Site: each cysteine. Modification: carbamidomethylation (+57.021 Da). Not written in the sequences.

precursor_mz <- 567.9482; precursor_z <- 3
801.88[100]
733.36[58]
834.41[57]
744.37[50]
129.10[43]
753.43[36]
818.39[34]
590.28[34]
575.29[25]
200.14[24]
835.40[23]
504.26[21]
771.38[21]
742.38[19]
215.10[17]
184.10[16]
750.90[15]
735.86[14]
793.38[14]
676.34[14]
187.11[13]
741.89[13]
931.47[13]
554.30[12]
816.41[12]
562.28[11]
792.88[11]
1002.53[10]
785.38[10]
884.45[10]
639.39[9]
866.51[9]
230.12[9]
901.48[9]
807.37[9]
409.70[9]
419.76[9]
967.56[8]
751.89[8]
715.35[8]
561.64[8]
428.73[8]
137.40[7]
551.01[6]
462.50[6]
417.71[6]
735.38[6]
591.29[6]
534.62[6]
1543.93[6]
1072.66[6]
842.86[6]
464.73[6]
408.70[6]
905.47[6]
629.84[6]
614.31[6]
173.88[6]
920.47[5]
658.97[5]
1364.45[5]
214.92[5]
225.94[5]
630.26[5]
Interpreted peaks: 590.28 (y5), 818.39 (y6), 409.70 (y6++), 931.47 (y7), 1002.53 (y8), 629.84 (y10++), 744.37 (y12++), 801.88 (y13++), 215.10 (b2), 771.38 (b7), 884.45 (b8), 129.10 (y1-H2O), 735.38 (y12-H2O++), 735.86 (y12-NH3++), 792.88 (y13-H2O++), 793.38 (y13-NH3++), 187.11 (a2), 562.28 (precursor-NH3+++)
Rank 1: VDNDKQALK(+100.02)DEAQK (confidence 99%)
Formula: C70H116N20O29
Intensity explained: 42%
Cleavages seen: 7 of 13
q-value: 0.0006
Source protein: Mitochondrial outer membrane protein OM45 (OM45, P16547)

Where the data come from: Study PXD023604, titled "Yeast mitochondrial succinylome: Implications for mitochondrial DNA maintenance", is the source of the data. Sample from Saccharomyces cerevisiae. Recorded for this sample: material: mitochondria (mitoplasts); genotype: wild type; extract: anti-succinyllysine enrichment. Protein cleavage by trypsin. Fragment spectra were generated by HCD and measured on LTQ Orbitrap Elite.